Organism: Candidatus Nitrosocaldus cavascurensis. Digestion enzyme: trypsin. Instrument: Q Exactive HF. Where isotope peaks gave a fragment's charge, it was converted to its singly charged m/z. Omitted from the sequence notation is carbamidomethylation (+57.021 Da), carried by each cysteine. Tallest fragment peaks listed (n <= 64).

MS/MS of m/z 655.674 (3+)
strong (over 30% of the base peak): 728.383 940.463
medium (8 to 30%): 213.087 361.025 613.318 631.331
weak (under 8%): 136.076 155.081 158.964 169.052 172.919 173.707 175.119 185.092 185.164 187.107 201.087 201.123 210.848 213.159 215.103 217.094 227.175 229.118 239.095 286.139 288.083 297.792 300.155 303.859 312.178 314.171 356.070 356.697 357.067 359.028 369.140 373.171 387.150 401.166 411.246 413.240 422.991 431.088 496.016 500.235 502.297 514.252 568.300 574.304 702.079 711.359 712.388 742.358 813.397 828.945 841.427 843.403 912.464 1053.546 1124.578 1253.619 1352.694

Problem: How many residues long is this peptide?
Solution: The peptide has 18 residues.

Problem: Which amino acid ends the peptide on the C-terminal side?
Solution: Arginine [R].

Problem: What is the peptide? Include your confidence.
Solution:
* VDGDIIVEALPDPGYVHR - 99%

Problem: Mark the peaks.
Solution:
imm(Y)	136.076
internal PG	155.081
y1	175.119
internal PD-28	185.092
internal IV-28	185.164
a2	187.107
internal EA	201.087
internal DI-28	201.123
internal PD	213.087
internal IV	213.159
b2	215.103
internal II	227.175
internal DI	229.118
internal GDI	286.139
internal DGD	288.083
internal VEA	300.155
y2	312.178
internal EAL	314.171
b4-18	369.140
b4	387.150
internal DGDI	401.166
y3	411.246
internal IVEA	413.240
b5	500.235
y4	574.304
b6	613.318
y5	631.331
y6-17	711.359
b7	712.388
y6	728.383
b8	841.427
y7	843.403
b9	912.464
y8	940.463
y9	1053.546
y10	1124.578
y11	1253.619
y12	1352.694